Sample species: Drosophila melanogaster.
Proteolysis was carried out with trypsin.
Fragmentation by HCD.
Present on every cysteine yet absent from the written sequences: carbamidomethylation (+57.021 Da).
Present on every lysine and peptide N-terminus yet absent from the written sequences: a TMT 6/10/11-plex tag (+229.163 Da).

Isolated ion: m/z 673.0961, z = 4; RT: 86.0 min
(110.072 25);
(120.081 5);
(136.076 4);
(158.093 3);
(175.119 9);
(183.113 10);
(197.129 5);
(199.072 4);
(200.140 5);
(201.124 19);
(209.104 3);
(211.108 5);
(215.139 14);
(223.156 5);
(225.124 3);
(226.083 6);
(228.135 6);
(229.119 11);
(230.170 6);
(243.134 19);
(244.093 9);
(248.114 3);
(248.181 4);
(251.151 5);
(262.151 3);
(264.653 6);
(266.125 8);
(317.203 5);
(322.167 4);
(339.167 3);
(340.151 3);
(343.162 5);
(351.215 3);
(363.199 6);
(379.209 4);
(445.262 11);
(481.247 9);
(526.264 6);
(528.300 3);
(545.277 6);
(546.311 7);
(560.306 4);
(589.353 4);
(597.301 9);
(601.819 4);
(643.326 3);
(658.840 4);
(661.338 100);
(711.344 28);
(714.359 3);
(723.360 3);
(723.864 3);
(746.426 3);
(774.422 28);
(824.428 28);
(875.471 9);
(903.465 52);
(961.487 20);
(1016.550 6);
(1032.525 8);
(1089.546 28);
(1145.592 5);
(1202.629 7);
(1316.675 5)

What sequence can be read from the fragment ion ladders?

For precursor m/z 673.0961 and charge 4+: neutral mass 2688.355 Da.

Take water plus a proton (19.018) as the start and read the y series from the C-terminus:
y1 175.119: +156.101 = R
y2 262.151: +87.032 = S
y3 363.199: +101.048 = T
y4 526.264: +163.065 = Y
y5 597.301: +71.037 = A
y6 711.344: +114.043 = N
y7 824.428: +113.084 = L/I
y8 961.487: +137.059 = H
y9 1032.525: +71.038 = A
y10 1089.546: +57.021 = G
y11 1202.629: +113.083 = L/I
y12 1316.675: +114.046 = N
Step from the last y ion to MH+: 1372.69 = residues left unassigned

b series, read from the N-terminus, beginning at a proton (1.007):
b1 317.203: +316.196 = S with the terminal +229.16
b2 445.262: +128.059 = Q
b3 546.311: +101.049 = T
b4 661.338: +115.027 = D
b5 774.422: +113.084 = L/I
b6 903.465: +129.043 = E
b7 1016.550: +113.085 = L/I
b8 1145.592: +129.042 = E

From b 1145.592, y 1316.675 and the neutral mass: 228.10 = a gap (could be D + L/I, or E + V, or M + P, or N + N, in either order)

Together the steps give SQTDLELE[228.10 Da]NLGAHLNAYTSR, with each open stretch written as its mass. L stands for leucine or isoleucine, which have the same mass.

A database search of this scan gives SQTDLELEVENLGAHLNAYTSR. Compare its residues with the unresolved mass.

The gap of 228.10 is VE, calculated 228.111.
The whole peptide comes to 2688.356 Da, against 2688.355 measured.

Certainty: 0.99
What each peak is: 110.07 imm(H), 136.08 imm(Y), 158.09 y1-NH3, 175.12 y1, 200.14 internal NL-CO, 201.12 internal DL-CO, 209.10 internal AH, 215.14 internal LE-CO, 223.16 internal HL-CO, 225.12 internal LE-H2O, 226.08 internal EN-H2O, 228.14 internal NL, 229.12 internal DL, 230.17 intact tag, 243.13 internal LE, 244.09 internal EN, 251.15 internal HL, 262.15 y2, 266.13 internal GAH, 317.20 b1, 343.16 internal VEN, 363.20 y3, 379.21 internal LGAH, 445.26 b2, 481.25 y8++, 526.26 y4, 528.30 b3-H2O, 545.28 y10++, 546.31 b3, 597.30 y5, 601.82 y11++, 643.33 b4-H2O, 658.84 y12++, 661.34 b4, 711.34 y6, 714.36 y13-H2O++, 723.36 y13++, 723.86 y13++ isotope, 746.43 a5, 774.42 b5, 824.43 y7, 875.47 a6, 903.47 b6, 961.49 y8, 1016.55 b7, 1032.53 y9, 1089.55 y10, 1145.59 b8, 1202.63 y11, 1316.68 y12